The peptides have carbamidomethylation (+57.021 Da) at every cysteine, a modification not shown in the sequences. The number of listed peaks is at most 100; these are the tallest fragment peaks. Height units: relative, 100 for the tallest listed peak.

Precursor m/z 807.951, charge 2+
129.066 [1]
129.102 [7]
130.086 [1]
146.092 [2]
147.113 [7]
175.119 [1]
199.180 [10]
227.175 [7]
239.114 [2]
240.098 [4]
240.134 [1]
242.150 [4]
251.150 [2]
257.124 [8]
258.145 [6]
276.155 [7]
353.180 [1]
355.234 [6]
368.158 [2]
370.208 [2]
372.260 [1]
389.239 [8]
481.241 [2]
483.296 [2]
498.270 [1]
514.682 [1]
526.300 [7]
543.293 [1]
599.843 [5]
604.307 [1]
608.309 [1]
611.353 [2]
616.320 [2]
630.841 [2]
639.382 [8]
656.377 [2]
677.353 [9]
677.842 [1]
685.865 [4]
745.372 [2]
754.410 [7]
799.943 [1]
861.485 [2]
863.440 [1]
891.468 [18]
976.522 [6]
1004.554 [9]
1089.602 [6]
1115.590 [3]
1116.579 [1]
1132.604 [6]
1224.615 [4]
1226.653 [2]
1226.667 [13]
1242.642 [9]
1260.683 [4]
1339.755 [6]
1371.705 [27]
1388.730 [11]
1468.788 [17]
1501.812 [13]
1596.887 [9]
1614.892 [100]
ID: ILQQQLHDLHLEK 99%
Elemental formula: C72H119N21O21; Share of listed intensity explained: 85%; Protein: Dynactin subunit 2 (NEMVEDRAFT_v1g242304, A7S251); Protein's organism: Nematostella vectensis
Explained peaks: 129.102 = y1-H2O | 130.086 = y1-NH3 | 147.113 = y1 | 199.180 = a2 | 227.175 = b2 | 242.150 = LQ internal | 251.150 = LH internal | 257.124 = QQ internal | 258.145 = y2-H2O | 276.155 = y2 | 355.234 = b3 | 370.208 = LQQ internal | 389.239 = y3 | 483.296 = b4 | 498.270 = LQQQ internal | 526.300 = y4 | 611.353 = b5 | 630.841 = y10 2+ | 639.382 = y5 | 685.865 = y11-H2O 2+ | 754.410 = y6 | 861.485 = b7 | 891.468 = y7 | 976.522 = b8 | 1004.554 = y8 | 1089.602 = b9 | 1115.590 = y9-NH3 | 1132.604 = y9 | 1226.667 = b10 | 1242.642 = y10-H2O | 1260.683 = y10 | 1339.755 = b11 | 1371.705 = y11-NH3 | 1388.730 = y11 | 1468.788 = b12 | 1501.812 = y12 | 1614.892 = parent

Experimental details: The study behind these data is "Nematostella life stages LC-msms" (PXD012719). organism=Nematostella vectensis. Proteolysis: trypsin. Source instrument: Q Exactive. Fragment peaks have been charge-reduced to 1+ wherever their charge could be determined.